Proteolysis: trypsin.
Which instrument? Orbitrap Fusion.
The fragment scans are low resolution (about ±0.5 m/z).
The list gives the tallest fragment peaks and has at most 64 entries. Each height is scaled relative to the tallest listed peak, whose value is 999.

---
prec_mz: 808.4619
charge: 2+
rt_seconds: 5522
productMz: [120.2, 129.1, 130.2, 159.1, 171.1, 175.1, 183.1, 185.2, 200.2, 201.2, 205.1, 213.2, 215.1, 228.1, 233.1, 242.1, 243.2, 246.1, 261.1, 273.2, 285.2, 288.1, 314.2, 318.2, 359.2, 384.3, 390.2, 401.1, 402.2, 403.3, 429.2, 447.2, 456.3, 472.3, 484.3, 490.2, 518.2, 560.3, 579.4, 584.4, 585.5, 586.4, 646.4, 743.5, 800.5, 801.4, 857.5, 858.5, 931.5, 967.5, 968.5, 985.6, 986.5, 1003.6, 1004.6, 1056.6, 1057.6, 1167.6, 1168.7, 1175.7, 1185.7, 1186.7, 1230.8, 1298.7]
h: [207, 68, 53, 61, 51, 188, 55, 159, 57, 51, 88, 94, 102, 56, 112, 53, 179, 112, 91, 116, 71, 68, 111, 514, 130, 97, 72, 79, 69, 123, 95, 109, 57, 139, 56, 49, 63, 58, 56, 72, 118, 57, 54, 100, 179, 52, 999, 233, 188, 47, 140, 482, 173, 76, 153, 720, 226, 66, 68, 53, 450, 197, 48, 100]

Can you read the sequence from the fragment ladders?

Converting the precursor at m/z 808.4619 (2+) to neutral mass gives 1614.909 Da.

Starting from water plus a proton (19.018), the y series reads from the C-terminus:
y1 175.1: +156.1 = R
y2 246.1: +71.0 = A
y3 359.2: +113.1 = L/I
y4 472.3: +113.1 = L/I
y5 585.5: +113.2 = L/I
y7 743.5: +158.0 = a gap consistent with A + S, or G + T
y8 800.5: +57.0 = G
y9 857.5: +57.0 = G
y10 985.6: +128.1 = K/Q
y11 1056.6: +71.0 = A
y12 1185.7: +129.1 = E
y13 1298.7: +113.0 = L/I
The whole peptide (MH+) lies 317.2 above the last y ion, matching a gap consistent with M + W

The b series goes from the N-terminus, and its starting value is a proton (1.007):
b2 171.1: +170.1 = a gap consistent with A + V, or G + L/I
b3 318.2: +147.1 = F
b5 560.3: +242.1 = a gap consistent with E + L/I, or K/Q + N

That gives [170.1]FLEA(K/Q)GG[158.0]LLLAR; these steps do not settle the rest. L stands for leucine or isoleucine, which have the same mass.

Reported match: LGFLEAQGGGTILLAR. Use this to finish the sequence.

LG accounts for the 170.1 gap (calc. 170.106).
GT accounts for the 158.0 gap (calc. 158.069).
The whole peptide comes to 1614.909 Da, against 1614.909 measured.

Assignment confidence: near certain, 99%
Assignments:
y1 +R 175.1
y2 +A 246.1
y3 +L 359.2
y4 +L 472.3
y5 +I 585.5
y7 +GT 743.5
y8 +G 800.5
y9 +G 857.5
y9++ 429.2
y10 +Q 985.6
y11 +A 1056.6
y12 +E 1185.7
y13 +L 1298.7
b2 +LG 171.1
b3 +F 318.2
b5 +LE 560.3
y2-H2O 228.1
y10-H2O 967.5
y10-NH3 968.5
y10-H2O++ 484.3
y12-H2O 1167.6
y12-NH3 1168.7
y12-H2O++ 584.4
a4 403.3
a11 1003.6
immonium F 120.2
y5 M+1 586.4
y8 M+1 801.4
y9 M+1 858.5
y10 M+1 986.5
y11 M+1 1057.6
y12 M+1 1186.7